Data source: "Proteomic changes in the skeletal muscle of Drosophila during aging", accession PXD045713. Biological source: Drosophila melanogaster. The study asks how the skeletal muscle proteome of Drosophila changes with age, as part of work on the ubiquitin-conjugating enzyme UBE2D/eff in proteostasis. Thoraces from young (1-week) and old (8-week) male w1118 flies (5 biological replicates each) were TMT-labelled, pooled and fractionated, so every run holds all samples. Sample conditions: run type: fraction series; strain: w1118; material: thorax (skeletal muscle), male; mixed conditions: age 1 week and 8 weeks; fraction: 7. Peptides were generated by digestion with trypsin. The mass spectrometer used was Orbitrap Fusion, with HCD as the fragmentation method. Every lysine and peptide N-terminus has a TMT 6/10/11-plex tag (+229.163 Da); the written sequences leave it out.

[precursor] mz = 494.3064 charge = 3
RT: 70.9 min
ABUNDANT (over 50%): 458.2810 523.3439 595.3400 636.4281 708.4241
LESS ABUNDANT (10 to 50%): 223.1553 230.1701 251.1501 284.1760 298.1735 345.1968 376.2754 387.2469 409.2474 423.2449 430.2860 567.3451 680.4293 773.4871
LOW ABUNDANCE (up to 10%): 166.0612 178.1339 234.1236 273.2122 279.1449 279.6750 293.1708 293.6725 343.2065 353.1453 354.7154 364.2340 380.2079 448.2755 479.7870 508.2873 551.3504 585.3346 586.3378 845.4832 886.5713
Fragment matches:
- y1 +K, 376.2754
- y2 +F, 523.3439
- y3 +L, 636.4281
- y4 +H, 773.4871
- y4++, 387.2469
- y5 +L, 886.5713
- b1 +D, 345.1968
- b2 +L, 458.2810
- b3 +H, 595.3400
- b3++, 298.1735
- b4 +L, 708.4241
- b4++, 354.7154
- b5 +H, 845.4832
- b5++, 423.2449
- b6++ +L, 479.7870
- a2, 430.2860
- a3, 567.3451
- a4, 680.4293
- int(LH-CO), 223.1553
- int(LH), 251.1501
- int(LHL), 364.2340
- tag ion, 230.1701
Likeliest peptide: DLHLHLFK (prob. 0.99)
Explained intensity: 86% | Cleavages seen: 7 of 7 | Source protein: Fermitin 2 (Fit2, Q9VVD2) | Residues: 436-443 | Species: Drosophila melanogaster | Measured neutral mass: 1479.897 Da | Order not shown by the fragments: none